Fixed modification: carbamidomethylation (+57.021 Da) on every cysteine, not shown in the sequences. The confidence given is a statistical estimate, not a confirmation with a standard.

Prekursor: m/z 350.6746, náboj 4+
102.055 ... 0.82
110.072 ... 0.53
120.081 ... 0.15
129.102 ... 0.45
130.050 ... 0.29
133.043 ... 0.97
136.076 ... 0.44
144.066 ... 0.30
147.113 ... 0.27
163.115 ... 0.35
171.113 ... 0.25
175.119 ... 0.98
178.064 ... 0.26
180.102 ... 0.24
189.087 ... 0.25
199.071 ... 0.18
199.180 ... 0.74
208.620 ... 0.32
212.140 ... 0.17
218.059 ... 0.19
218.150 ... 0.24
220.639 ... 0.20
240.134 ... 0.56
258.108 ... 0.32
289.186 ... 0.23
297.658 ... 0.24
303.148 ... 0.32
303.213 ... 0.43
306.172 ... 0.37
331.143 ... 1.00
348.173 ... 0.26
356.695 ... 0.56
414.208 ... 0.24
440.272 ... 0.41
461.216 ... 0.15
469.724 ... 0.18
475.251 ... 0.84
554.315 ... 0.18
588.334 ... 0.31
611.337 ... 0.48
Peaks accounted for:
| m/z | ion |
|---|---|
| 175.12 | y1 +R |
| 303.21 | y2 +K |
| 440.27 | y3 +H |
| 220.64 | y3++ |
| 554.32 | y4 +N |
| 611.34 | y5 +G |
| 306.17 | y5++ |
| 356.70 | y6++ +T |
| 414.21 | y7++ +D |
| 171.11 | b2 +LG |
| 331.14 | b3 +C |
| 297.66 | y5-NH3++ |
| 469.72 | y8-H2O++ |
| 303.15 | a3 |
| 218.06 | int GC |
| 102.06 | Imm-E |
| 110.07 | Imm-H |
| 133.04 | Imm-C(cam) |
Peptide: LGCIEDTGNHKR
Reliability: confident, 99%
Formula: C56H94N20O20S
Calculated mass: 1398.6674 Da
Intensity explained: 53%
Cleavages seen: 9 of 11
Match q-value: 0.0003
Measured neutral mass: 1398.669 Da

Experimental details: The sample material stems from Arabidopsis thaliana. Experimental condition: genotype: FER-GFP transgenic; treatment: FER-GFP pull-down. Digestion: trypsin. The measurements used Q Exactive Plus as the mass spectrometer and HCD for fragmentation.